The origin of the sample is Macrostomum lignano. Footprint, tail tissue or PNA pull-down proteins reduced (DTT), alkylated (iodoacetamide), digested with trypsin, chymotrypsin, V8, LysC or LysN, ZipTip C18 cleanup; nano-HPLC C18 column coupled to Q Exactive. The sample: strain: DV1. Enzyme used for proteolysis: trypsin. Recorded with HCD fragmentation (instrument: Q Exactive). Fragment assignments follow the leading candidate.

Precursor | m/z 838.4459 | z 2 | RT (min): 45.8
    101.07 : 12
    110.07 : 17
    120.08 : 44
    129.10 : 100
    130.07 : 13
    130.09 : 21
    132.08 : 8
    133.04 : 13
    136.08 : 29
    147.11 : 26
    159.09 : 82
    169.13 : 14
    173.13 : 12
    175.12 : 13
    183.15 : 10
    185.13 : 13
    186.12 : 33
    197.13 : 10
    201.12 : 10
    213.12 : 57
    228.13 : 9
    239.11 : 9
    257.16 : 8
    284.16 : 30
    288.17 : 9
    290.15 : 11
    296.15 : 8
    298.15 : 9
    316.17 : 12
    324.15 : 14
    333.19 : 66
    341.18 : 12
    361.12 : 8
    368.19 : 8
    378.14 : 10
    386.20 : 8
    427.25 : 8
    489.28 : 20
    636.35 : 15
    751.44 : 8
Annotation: 129.10 [y1-18], 159.09 [W immonium], 333.19 [y2], 213.12 [b2], 120.08 [F immonium], 186.12 [internal GK], 284.16 [b3], 147.11 [y1], 130.09 [y1-17], 489.28 [y4], 636.35 [y5], 185.13 [a2], 341.18 [b4], 101.07 [Q immonium], 316.17 [y2-17], 228.13 [internal VAG], 386.20 [internal AGKE], 257.16 [internal AGK]
Best candidate: [+42.0106]-AVAGKENSQLFGVWK
Conf.: 0.99
Alternatives: none close
Modified residues: acetylation on the N-terminus | Molecular formula: C77H118N20O22 | Theoretical neutral mass: 1674.8730 Da | Cleavages seen: 7 of 14 | Protein match: Uncharacterized protein (BOX15_Mlig009395g1, A0A267DNC3) | Location: 2-16 | Neutral mass: 1674.877 Da | Stretches of unproven order: A1-V2, K5-L10, G12-V13